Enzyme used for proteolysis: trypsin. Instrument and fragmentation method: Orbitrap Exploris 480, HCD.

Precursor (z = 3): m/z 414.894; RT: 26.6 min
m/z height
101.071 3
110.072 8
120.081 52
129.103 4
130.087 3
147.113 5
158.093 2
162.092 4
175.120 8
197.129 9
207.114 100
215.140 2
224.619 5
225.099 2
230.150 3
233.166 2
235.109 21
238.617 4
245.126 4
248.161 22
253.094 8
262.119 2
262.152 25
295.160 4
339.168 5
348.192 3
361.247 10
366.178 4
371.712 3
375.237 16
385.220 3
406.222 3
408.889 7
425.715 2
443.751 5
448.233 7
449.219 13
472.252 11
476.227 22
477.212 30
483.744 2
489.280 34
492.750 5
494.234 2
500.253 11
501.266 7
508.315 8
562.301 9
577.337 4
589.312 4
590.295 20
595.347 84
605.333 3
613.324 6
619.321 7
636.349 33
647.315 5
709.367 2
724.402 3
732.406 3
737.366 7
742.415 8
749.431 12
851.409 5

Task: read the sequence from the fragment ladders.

The neutral mass is 1241.660 Da for the 3+ precursor at m/z 414.894.

y ladder, starting at 19.018 for water plus a proton, read from the C-terminus:
y1 175.120: +156.102 = R
y2 262.152: +87.032 = S
y3 375.237: +113.085 = L/I
y4 489.280: +114.043 = N
y5 636.349: +147.069 = F
y6 749.431: +113.082 = L/I
End of the y ladder to MH+: 493.24 = an unresolved gap

That gives {493.24}LFNLSR; these steps do not settle the rest. L stands for leucine or isoleucine, which have the same mass.

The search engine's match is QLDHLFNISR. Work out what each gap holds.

- QLDH: calculated 493.228, observed 493.24
The peptide's calculated mass is 1241.652 Da.

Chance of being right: 99%
Ions assigned: {"imm. F": 120.08, "y4": 489.28, "y5": 636.35, "b4-17": 477.21, "y2": 262.15, "b4-18": 476.23, "b5-17": 590.30, "y3": 375.24, "y6": 749.43, "y4-17": 472.25, "imm. H": 110.07, "y1": 175.12, "int(DH)": 253.09, "y5-17": 619.32, "precursor-18^3": 408.89, "b6-17": 737.37, "y8^2": 501.27, "b7-17": 851.41, "y8-17^2": 492.75, "b3-18": 339.17, "y7^2": 443.75, "b4-18^2": 238.62, "int(LDH)": 366.18, "b5-18^2": 295.16, "y2-17": 245.13, "b5-18": 589.31, "a1": 101.07, "y6-17": 732.41, "b7-18^2": 425.72, "int(DH-28)": 225.10, "b4": 494.23, "int(FN)": 262.12, "y1-17": 158.09}
Probably mixed in: SFSFITK, charge 2, m/z 415.23; its peaks: y1 147.11, b2 235.11, y2 248.16, y3 361.25, y4 508.32, y5 595.35, y6 742.42